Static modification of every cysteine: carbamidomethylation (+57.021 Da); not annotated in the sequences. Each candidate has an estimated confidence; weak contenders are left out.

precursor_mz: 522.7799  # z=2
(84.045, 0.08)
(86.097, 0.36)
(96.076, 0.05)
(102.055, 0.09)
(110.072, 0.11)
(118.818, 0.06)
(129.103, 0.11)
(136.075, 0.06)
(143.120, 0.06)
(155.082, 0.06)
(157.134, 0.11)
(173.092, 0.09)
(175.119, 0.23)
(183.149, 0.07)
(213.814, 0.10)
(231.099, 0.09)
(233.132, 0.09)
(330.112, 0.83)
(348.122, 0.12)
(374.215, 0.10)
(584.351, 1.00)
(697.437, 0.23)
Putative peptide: EAM[+15.9949]LPIAQR
Assignment confidence: secure
Next best: none in contention
Mods: oxidation on M3
Theoretical neutral mass: 1043.5434 Da
Error: +1.8 ppm
Share of listed intensity explained: 76%
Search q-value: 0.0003
Observed mass: 1043.545 Da
Order not shown by the fragments: E1-M3, P5-I6, A7-Q8
Peak identities:
584.35	y5
330.11	b3-18
86.10	imm L/I
175.12	y1
697.44	y6
348.12	b3
374.22	y3
102.06	a1
173.09	a2
84.05	imm E-18

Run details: Species: Microbacterium sp. Conditions of this sample: strain: HG3. Digest: trypsin. Instrument | Q Exactive HF.